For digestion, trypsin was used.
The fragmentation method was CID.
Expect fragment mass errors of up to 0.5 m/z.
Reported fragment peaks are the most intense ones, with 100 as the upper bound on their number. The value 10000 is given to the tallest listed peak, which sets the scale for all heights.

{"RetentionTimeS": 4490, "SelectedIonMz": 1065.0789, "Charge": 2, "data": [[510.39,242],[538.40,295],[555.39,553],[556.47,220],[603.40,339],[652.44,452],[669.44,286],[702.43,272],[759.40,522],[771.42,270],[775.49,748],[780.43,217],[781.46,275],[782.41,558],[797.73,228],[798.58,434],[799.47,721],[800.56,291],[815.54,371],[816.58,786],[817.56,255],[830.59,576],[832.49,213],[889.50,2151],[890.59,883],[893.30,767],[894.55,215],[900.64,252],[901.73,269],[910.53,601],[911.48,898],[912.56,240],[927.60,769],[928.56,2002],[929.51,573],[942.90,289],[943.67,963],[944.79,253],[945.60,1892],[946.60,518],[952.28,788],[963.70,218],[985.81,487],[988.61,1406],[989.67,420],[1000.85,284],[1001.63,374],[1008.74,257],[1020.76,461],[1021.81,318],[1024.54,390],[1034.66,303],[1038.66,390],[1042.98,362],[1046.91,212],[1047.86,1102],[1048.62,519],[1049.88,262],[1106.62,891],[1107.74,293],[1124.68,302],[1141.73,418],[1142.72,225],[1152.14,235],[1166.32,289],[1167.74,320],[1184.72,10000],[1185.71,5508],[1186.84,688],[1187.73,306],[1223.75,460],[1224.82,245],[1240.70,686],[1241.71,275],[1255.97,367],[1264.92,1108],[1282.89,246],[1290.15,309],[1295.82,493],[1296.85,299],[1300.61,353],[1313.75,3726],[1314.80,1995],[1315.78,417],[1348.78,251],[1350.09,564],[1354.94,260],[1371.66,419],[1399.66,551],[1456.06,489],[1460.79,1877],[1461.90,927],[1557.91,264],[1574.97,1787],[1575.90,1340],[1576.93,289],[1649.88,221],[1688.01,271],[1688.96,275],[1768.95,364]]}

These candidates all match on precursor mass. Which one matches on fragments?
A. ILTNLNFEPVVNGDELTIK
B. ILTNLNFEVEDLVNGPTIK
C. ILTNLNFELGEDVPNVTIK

A, namely ILTNLNFEPVVNGDELTIK.

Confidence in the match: high
Explained peaks: 603.40 (y5) | 775.49 (y7) | 889.50 (y8) | 988.61 (y9) | 1184.72 (y11) | 1313.75 (y12) | 1460.79 (y13) | 1574.97 (y14) | 1688.01 (y15) | 555.39 (b5) | 669.44 (b6) | 816.58 (b7) | 945.60 (b8) | 1141.73 (b10) | 1240.70 (b11) | 1354.94 (b12) | 1768.95 (b16) | 1167.74 (y11-NH3) | 1295.82 (y12-H2O) | 1557.91 (y14-NH3) | 538.40 (b5-NH3) | 652.44 (b6-NH3) | 798.58 (b7-H2O) | 799.47 (b7-NH3) | 927.60 (b8-H2O) | 928.56 (b8-NH3) | 1024.54 (b9-H2O) | 1124.68 (b10-NH3) | 1223.75 (b11-NH3) | 556.47 (b5 iso1) | 800.56 (b7-NH3 iso1) | 817.56 (b7 iso1) | 890.59 (y8 iso1) | 929.51 (b8-NH3 iso1) | 946.60 (b8 iso1) | 989.67 (y9 iso1) | 1142.72 (b10 iso1) | 1185.71 (y11 iso1) | 1224.82 (b11-NH3 iso1) | 1241.71 (b11 iso1) | 1296.85 (y12-H2O iso1) | 1314.80 (y12 iso1) | 1461.90 (y13 iso1) | 1575.90 (y14 iso1) | 1688.96 (y15 iso1)